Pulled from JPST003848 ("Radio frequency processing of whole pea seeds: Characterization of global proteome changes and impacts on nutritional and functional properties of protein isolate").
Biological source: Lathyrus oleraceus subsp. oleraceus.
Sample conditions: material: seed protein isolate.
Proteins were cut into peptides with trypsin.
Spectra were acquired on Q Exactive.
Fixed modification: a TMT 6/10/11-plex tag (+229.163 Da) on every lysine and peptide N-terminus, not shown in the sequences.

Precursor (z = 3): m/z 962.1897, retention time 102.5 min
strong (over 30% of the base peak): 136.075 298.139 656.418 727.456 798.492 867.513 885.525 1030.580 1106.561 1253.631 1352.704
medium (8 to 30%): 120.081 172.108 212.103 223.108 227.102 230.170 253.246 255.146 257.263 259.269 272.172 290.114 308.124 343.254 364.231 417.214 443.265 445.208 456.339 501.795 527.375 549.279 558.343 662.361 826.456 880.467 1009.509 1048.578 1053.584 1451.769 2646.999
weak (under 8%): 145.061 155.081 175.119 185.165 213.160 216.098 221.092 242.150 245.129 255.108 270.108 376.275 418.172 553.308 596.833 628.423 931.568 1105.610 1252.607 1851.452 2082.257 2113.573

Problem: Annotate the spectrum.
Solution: 175.119 = y1+ | 272.172 = y2+ | 549.279 = y5+ | 662.361 = y6+ | 880.467 = y8+ | 1009.509 = y9+ | 1106.561 = y10+ | 1253.631 = y11+ | 1352.704 = y12+ | 1451.769 = y13+ | 343.254 = b1+ | 456.339 = b2+ | 527.375 = b3+ | 656.418 = b4+ | 727.456 = b5+ | 798.492 = b6+ | 885.525 = b7+ | 1048.578 = b8+ | 1105.610 = b9+ | 255.146 = y2-NH3+ | 867.513 = b7-H2O+ | 1030.580 = b8-H2O+ | 628.423 = a4+ | 145.061 = int GS | 185.165 = int LV-CO | 213.160 = int LV | 216.098 = int SQ | 221.092 = int YG | 227.102 = int PE | 242.150 = int QL | 245.129 = int FP | 290.114 = int SYG-H2O | 298.139 = int PEA | 308.124 = int SYG | 443.265 = int VVFP | 445.208 = int FPEA | 120.081 = imm(F) | 136.075 = imm(Y) | 230.170 = tag ion

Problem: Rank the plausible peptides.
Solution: LLAEAASYGSQLVVFPEAFIGGYPR
Probability: 99%
Other contenders: none found

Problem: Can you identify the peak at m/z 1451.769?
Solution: The peak at m/z 1451.769 belongs to y13+, i.e. the last 13 residues (VVFPEAFIGGYPR), charge 1+.

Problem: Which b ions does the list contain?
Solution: b1, b2, b3, b4, b5, b6, b7, b8 and b9.